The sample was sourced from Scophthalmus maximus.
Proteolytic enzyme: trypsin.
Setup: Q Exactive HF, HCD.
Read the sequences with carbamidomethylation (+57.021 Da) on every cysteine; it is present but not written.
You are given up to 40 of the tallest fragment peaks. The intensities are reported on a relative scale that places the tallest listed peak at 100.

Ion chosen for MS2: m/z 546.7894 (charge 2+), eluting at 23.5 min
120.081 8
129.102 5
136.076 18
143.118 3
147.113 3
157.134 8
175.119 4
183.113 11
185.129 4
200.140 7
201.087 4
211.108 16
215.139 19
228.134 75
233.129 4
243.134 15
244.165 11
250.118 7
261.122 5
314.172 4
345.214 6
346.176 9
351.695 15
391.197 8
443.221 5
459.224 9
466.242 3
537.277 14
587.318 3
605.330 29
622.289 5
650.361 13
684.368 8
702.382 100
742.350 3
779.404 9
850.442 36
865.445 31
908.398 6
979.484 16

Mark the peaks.
mz,ion
147.113,y1 +K
244.165,y2 +P
345.214,y3 +T
605.330,y5 +PY
702.382,y6 +P
351.695,y6++
865.445,y7 +Y
979.484,y8 +N
228.134,b2 +LN
391.197,b3 +Y
129.102,y1-H2O
587.318,y5-H2O
684.368,y6-H2O
211.108,b2-NH3
200.140,a2
233.129,int YP-CO
261.122,int YP
459.224,int PPYT
136.076,immonium Y

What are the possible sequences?
1. LNYPPYTPK, 99%
Further peaks fit a co-eluting peptide: LEAEIAQYR, charge 2, m/z 546.79; its peaks: y1 175.119, b2 243.134, b3 314.172, y3 466.242, y4 537.277, y5 650.361, y6 779.404, y7 850.442